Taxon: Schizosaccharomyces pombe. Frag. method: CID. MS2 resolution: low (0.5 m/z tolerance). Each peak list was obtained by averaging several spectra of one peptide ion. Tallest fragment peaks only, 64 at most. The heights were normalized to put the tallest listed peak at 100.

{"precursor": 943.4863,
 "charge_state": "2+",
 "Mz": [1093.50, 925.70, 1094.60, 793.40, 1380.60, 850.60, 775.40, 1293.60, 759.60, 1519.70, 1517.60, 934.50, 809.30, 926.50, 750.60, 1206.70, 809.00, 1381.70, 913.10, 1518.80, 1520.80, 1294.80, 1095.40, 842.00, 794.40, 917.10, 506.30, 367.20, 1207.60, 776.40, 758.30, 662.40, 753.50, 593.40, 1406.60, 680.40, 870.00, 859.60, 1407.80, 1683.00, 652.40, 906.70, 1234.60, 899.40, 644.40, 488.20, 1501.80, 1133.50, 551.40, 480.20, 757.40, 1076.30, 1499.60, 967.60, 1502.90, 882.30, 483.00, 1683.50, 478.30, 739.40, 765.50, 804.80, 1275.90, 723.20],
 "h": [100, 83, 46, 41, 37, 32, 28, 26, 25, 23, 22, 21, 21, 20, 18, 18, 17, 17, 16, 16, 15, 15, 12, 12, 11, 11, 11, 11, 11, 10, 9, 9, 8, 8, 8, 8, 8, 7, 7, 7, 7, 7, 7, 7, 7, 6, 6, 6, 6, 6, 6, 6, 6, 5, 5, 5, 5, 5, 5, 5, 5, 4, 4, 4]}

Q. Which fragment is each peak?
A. y3 at 367.20, a5 at 478.30, y4 at 480.20, b5-H2O at 488.20, b5 at 506.30, y5 at 551.40, b6 at 593.40, y6 at 652.40, b7-H2O at 662.40, b7 at 680.40, y7 at 753.50, y14++ at 759.60, a8 at 765.50, b8-H2O at 775.40, b8-H2O 13C at 776.40, b8 at 793.40, b8 13C at 794.40, y15++ at 809.30, b16++ at 842.00, y16-H2O++ at 850.60, y16++ at 859.60, y8 at 882.30, precursor-H2O++ at 934.50, y10 at 1093.50, y10 13C at 1094.60, b11 at 1133.50, y11 at 1206.70, y11 13C at 1207.60, b12 at 1234.60, y12 at 1293.60, y13 at 1380.60, y13 13C at 1381.70, b14 at 1406.60, y14-H2O at 1499.60, b15-H2O at 1501.80, b15-H2O 13C at 1502.90, y14 at 1517.60, b15 at 1519.70, b15 13C at 1520.80

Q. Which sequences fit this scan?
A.
- APTVHSSLPNETTAIYGK | 99%

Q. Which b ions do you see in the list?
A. b5, b6, b7, b8, b11, b12, b14, b15 and b16.

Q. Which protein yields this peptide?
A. Nascent polypeptide-associated complex subunit beta (btf3, Q92371), residues 73 to 90.

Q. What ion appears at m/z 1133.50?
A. m/z 1133.50 is identified as b11, representing the first 11 residues (APTVHSSLPNE), charge 1+.